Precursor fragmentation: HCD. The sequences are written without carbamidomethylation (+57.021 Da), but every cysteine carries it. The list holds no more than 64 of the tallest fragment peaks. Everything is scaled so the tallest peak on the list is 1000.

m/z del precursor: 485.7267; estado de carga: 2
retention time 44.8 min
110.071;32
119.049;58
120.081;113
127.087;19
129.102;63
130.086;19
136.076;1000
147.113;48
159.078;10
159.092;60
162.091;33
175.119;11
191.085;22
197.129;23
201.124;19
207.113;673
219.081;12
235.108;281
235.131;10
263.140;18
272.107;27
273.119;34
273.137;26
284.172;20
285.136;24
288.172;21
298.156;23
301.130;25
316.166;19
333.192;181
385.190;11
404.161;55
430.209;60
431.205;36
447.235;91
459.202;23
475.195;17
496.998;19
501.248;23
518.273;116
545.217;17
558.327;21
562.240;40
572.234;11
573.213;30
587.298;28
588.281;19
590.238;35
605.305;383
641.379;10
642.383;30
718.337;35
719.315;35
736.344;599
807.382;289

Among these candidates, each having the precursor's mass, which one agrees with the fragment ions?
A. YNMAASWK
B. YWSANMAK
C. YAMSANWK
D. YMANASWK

YAMSANWK, choice C.

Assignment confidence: confident
Fragment matches: {"147.113": "y1", "333.192": "y2", "447.235": "y3", "518.273": "y4", "605.305": "y5", "736.344": "y6", "807.382": "y7", "235.108": "b2", "129.102": "y1-H2O", "130.086": "y1-NH3", "316.166": "y2-NH3", "430.209": "y3-NH3", "501.248": "y4-NH3", "587.298": "y5-H2O", "588.281": "y5-NH3", "718.337": "y6-H2O", "719.315": "y6-NH3", "207.113": "a2", "159.078": "int SA", "191.085": "int MS-CO", "219.081": "int MS", "273.119": "int SAN", "301.130": "int NW", "404.161": "int MSAN", "459.202": "int SANW", "136.076": "immonium Y", "159.092": "immonium W"}